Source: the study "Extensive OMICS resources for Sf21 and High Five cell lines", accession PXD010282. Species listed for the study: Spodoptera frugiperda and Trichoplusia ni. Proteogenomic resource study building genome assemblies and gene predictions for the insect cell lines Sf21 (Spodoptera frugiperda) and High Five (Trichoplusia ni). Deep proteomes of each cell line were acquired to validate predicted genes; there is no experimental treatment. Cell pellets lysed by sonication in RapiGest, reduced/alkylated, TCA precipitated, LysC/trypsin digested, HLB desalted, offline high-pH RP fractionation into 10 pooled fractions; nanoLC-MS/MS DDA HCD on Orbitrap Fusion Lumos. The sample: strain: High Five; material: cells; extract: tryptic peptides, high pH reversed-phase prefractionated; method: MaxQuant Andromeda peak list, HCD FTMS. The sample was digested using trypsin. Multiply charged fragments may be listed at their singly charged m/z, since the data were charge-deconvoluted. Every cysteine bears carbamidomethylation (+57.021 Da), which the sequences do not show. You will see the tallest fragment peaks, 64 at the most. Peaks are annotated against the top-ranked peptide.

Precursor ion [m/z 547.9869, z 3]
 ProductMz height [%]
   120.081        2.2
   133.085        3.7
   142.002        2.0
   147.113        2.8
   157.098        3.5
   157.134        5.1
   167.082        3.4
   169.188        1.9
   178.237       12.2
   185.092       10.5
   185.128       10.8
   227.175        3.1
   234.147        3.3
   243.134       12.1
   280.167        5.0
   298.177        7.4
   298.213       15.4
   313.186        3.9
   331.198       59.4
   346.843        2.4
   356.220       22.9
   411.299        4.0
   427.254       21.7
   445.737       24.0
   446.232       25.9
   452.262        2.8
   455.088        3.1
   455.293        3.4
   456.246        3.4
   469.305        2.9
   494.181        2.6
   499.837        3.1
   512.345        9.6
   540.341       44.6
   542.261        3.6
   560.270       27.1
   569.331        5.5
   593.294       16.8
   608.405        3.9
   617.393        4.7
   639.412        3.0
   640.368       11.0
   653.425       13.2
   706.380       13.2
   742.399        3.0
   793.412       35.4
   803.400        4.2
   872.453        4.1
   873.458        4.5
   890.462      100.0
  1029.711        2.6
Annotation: y1 at 147.113; y2 at 234.147; y3 at 331.198; y4 at 446.232; y5 at 593.294; y6 at 706.380; y7 at 793.412; y8 at 890.462; y8++ at 445.737; b2 at 185.128; b3 at 298.213; b4 at 411.299; b5 at 540.341; b6 at 653.425; y3-H2O at 313.186; y3-H2O++ at 157.098; y8-H2O at 872.453; a2 at 157.134; a5 at 512.345; int(PS-H2O) at 167.082; int(PS) at 185.092; int(LL) at 227.175; int(LE) at 243.134; int(PSL-H2O) at 280.167; int(PSL) at 298.177; int(LLE) at 356.220; int(ALLE) at 427.254; int(LLEL) at 469.305; int(PSLFD) at 560.270; immonium F at 120.081; y8-H2O M+1 at 873.458
Assignment: LALLELVPSLFDPSK
Match confidence: near certain
Modified residues: none; Monoisotopic mass: 1640.9389 Da; Share of listed intensity explained: 86%; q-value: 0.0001; Organism: Trichoplusia ni; Order not fixed by the main ion series: L1-A2